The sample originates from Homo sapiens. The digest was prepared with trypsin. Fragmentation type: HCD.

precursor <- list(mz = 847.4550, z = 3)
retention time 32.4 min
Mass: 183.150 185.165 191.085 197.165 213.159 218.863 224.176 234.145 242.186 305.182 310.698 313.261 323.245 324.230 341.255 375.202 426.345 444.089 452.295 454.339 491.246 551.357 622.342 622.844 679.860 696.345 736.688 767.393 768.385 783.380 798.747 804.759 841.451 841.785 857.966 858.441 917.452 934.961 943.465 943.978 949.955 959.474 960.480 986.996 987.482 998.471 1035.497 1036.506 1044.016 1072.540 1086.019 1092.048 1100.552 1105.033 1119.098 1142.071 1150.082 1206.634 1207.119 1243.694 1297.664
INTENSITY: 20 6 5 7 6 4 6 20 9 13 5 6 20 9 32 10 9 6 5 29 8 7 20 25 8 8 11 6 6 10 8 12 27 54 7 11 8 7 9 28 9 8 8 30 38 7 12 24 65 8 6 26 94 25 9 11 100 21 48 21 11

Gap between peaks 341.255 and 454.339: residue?
The residue mass of leucine or isoleucine (L/I) is 113.084, which matches the gap of 113.084.

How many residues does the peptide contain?
Number of residues: 25.

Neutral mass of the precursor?
With 1.00728 as the proton mass, (m/z − 1.00728) × 3 = 2539.343 Da.

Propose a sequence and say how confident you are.
KLVINSGNGAVEDRKPSGLNGEASK
Chance of being right: 99%
Runners-up: none

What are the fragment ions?
1150.082  y(23)++
1100.552  y(22)++
1044.016  y(21)++
841.785  parent-NH3+++
341.255  b(3)+
986.996  y(20)++
454.339  b(4)+
841.451  parent-H2O+++
1092.048  y(22)-NH3++
622.844  y(12)++ isotope
1206.634  y(24)++
1243.694  y(12)+
234.145  y(2)+
622.342  y(12)++
323.245  b(3)-H2O+
305.182  y(3)+
1035.497  y(21)-NH3++
804.759  y(24)+++
1297.664  b(13)+
426.345  a(4)+
943.465  y(19)++
324.230  b(3)-NH3+
242.186  b(2)+
491.246  y(5)+
960.480  y(10)+ isotope
679.860  y(13)++
959.474  y(10)+
934.961  y(19)-NH3++
551.357  b(5)-NH3+
313.261  a(3)+
224.176  b(2)-H2O+
185.165  int LV-CO
213.159  int LV